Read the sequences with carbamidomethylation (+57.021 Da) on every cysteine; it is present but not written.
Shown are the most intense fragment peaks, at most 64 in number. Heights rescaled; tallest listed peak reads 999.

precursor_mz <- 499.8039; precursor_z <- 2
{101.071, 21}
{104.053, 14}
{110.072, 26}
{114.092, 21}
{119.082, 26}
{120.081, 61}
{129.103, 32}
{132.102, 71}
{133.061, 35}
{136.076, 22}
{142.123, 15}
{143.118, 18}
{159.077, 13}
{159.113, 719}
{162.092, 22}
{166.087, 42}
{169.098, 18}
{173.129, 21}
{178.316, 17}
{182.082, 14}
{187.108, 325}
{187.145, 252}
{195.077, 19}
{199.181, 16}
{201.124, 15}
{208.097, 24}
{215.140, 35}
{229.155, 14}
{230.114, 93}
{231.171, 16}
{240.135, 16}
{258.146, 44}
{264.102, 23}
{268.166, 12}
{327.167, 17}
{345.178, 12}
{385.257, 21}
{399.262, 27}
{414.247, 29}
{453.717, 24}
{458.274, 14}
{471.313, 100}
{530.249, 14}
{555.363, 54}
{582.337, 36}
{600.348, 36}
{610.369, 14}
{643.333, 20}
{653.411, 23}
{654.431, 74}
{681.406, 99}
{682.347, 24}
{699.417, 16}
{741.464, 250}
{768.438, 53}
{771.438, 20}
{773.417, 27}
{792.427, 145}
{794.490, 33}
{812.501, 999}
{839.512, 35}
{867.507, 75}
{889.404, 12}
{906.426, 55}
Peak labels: 132.102 [y_1], 231.171 [y_2], 399.262 [y_4], 555.363 [y_5], 654.431 [y_6], 741.464 [y_7], 812.501 [y_8], 187.108 [b_2], 258.146 [b_3], 345.178 [b_4], 600.348 [b_6], 768.438 [b_8], 867.507 [b_9], 114.092 [y_1-H2O], 794.490 [y_8-H2O], 169.098 [b_2-H2O], 240.135 [b_3-H2O], 327.167 [b_4-H2O], 582.337 [b_6-H2O], 159.113 [a_2], 839.512 [a_9], 159.077 [int. AS], 268.166 [int. PAV], 414.247 [int. ASVR]
Ranked matches: {"SVASVRPAVL": "confident, 99%"}
Chemical formula: C44H79N13O13; Precursor mass error: +1.2 ppm; Source protein: Aldo-keto reductase family 1 member A1 (AKR1A1, P14550); Organism: Homo sapiens; Order not shown by the fragments: S1-V2, P7-A8

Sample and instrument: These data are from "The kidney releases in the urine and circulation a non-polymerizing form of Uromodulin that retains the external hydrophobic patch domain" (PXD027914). The sample under study is from Homo sapiens. Sample details: method: Orbitrap Fusion Lumos, chymotrypsin digest, EThcD. The peptides come from proteins digested with chymotrypsin. The experiment used HCD for fragmentation.